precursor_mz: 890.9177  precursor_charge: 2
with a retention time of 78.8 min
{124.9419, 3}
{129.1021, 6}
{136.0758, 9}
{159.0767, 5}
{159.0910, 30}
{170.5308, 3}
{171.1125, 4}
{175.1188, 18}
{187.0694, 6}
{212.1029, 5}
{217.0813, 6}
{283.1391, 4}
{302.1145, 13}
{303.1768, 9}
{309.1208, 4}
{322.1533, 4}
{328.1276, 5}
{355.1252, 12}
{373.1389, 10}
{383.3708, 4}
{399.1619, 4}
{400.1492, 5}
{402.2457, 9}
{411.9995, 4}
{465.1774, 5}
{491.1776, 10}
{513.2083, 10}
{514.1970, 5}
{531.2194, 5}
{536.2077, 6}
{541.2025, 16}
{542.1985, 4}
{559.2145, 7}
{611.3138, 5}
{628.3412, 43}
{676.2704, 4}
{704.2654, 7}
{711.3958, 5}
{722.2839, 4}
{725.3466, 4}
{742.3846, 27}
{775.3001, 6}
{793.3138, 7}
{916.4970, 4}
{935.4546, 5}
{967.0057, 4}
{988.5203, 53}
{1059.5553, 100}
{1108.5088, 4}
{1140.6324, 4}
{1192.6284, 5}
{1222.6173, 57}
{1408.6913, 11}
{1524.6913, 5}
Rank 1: EGADWYAVFNPEVQR (prob. 99%)
Intensity explained: 79% | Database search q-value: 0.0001 | From protein: Transcriptional repressor Tup1 N-terminal domain-containing protein (ASPBRDRAFT_77492, A0A1L9UC97) | Location: 258-272
Peak annotations: {"175.1188": "y1", "303.1768": "y2", "402.2457": "y3", "628.3412": "y5", "742.3846": "y6", "988.5203": "y8", "1059.5553": "y9", "1222.6173": "y10", "1408.6913": "y11", "187.0694": "b2", "373.1389": "b4", "559.2145": "b5", "722.2839": "b6", "793.3138": "b7", "611.3138": "y5-NH3", "355.1252": "b4-H2O", "541.2025": "b5-H2O", "704.2654": "b6-H2O", "775.3001": "b7-H2O", "159.0767": "a2", "531.2194": "a5", "171.1125": "int. AV", "212.1029": "int. NP", "302.1145": "int. DW", "465.1774": "int. DWY", "136.0758": "Y immonium", "159.0910": "W immonium"}

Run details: Sampled organism(s): Aspergillus brasiliensis CBS 101740. Recorded for this sample: strain: CBS 101740; material: conidia; treatment: untreated control; dose: 0 J/cm2. The proteins underwent trypsin digestion. The measurements were made on Q Exactive HF.